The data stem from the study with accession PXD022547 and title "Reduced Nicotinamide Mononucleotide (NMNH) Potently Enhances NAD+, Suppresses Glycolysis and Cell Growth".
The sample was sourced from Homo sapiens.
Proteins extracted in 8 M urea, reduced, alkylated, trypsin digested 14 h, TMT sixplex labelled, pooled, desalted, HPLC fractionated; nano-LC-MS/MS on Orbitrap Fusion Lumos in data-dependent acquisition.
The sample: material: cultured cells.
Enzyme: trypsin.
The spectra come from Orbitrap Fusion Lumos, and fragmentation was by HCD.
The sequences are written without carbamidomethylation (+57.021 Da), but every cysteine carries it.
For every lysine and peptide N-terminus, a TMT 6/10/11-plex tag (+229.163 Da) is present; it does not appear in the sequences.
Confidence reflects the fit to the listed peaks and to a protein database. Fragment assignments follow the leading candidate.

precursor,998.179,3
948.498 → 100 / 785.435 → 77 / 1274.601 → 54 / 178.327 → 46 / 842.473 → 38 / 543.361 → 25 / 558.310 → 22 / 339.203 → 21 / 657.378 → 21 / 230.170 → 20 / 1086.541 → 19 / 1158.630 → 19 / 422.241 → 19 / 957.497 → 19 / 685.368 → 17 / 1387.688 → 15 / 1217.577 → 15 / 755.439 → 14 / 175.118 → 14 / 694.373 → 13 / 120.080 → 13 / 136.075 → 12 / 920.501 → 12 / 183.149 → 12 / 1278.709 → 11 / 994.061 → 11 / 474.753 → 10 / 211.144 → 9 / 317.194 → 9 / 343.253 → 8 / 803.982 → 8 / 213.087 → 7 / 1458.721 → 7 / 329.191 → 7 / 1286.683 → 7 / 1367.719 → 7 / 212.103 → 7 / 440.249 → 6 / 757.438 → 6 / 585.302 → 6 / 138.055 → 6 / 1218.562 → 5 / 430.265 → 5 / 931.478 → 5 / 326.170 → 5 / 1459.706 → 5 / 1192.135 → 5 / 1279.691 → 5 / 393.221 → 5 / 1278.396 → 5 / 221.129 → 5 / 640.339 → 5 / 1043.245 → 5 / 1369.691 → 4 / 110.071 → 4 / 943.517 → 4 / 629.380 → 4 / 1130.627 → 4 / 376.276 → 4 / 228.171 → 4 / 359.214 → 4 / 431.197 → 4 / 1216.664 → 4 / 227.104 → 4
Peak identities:
175.118	y1
317.194	y3
543.361	y5
755.439	y7
842.473	y8
957.497	y9
1086.541	y10
1217.577	y11
1274.601	y12
1387.688	y13
1458.721	y14
359.214	b1
558.310	b3
657.378	b4
785.435	b5
948.498	b6
1158.630	b8
1286.683	b9
1369.691	y13-H2O
931.478	b6-NH3
629.380	a4
757.438	a5
920.501	a6
183.149	internal PL-CO
211.144	internal PL
213.087	internal PD
326.170	internal PDL
339.203	internal PLQ
431.197	internal IGME
440.249	internal PLQT
120.080	F immonium
136.075	Y immonium
230.170	cleaved tag
Candidate peptides: {"EAQVQYPLQTFAIGMEDSPDLLAAR": "99%"}
Mods: only the fixed ones
Elemental formula: C130[13C]4H211N32[15N]O42S
Calculated mass: 2991.5215 Da
Backbone bonds with an ion: 18 of 24
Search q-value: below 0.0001
Protein's organism: Homo sapiens
Precursor neutral mass: 2991.515 Da